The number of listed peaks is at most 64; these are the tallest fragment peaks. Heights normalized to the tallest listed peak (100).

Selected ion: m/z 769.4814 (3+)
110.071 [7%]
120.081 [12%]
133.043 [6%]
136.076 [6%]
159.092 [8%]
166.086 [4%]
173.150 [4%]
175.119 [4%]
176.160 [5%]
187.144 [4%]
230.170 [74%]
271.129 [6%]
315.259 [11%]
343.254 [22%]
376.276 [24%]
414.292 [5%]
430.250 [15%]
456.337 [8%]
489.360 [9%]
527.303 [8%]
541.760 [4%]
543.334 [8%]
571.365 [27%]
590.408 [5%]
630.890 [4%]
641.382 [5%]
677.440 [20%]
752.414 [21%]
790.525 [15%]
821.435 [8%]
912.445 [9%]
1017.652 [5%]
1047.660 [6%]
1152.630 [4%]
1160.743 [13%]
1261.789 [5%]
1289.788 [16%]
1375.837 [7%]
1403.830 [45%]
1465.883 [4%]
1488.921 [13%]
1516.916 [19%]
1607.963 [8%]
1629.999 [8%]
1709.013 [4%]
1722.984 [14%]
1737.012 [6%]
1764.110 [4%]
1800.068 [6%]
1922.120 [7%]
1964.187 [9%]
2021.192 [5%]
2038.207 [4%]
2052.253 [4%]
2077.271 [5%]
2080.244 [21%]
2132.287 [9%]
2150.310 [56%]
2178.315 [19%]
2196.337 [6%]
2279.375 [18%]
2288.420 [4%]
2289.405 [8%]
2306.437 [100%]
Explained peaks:
- imm(F), 120.081
- cleaved tag, 230.170
- a1, 315.259
- b1, 343.254
- y1, 376.276
- b2, 414.292
- y2, 489.360
- b3, 543.334
- y3, 590.408
- y4, 677.440
- y5, 790.525
- y7, 1017.652
- b5, 1047.660
- b6, 1160.743
- a7, 1261.789
- b7, 1289.788
- a8, 1375.837
- b8, 1403.830
- a9, 1488.921
- b9, 1516.916
- b10, 1629.999
- y11, 1764.110
- b12-H2O, 1800.068
- y13, 1964.187
- parent, 2306.437
Putative peptide: [TMT6plex]-LAEFK[TMT6plex]LENIISTLK[TMT6plex]
Estimated probability: 99%
Modifications: a TMT 6/10/11-plex tag on the N-terminus, a TMT 6/10/11-plex tag on K5 and a TMT 6/10/11-plex tag on K14; Elemental formula: C99[13C]12H187N20[15N]3O28; Calculated mass: 2305.4230 Da; Intensity explained: 56%; Bonds covered: 12 of 13; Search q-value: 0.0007; Source protein: Intermembrane lipid transfer protein VPS13A (VPS13A, Q96RL7); Residues: 1427-1440; Residues the ladder does not order: F4-K5

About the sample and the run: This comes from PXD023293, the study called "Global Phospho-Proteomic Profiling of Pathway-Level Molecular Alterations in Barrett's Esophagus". The biological material was derived from Homo sapiens. Conditions of this sample: material: esophageal biopsy; multiplexed: Barrett's esophagus, paired adjacent normal and non-Barrett's control biopsies. The digestion used trypsin. The spectra were recorded on Q Exactive HF-X. Note that fragments of known charge are reported as if singly charged.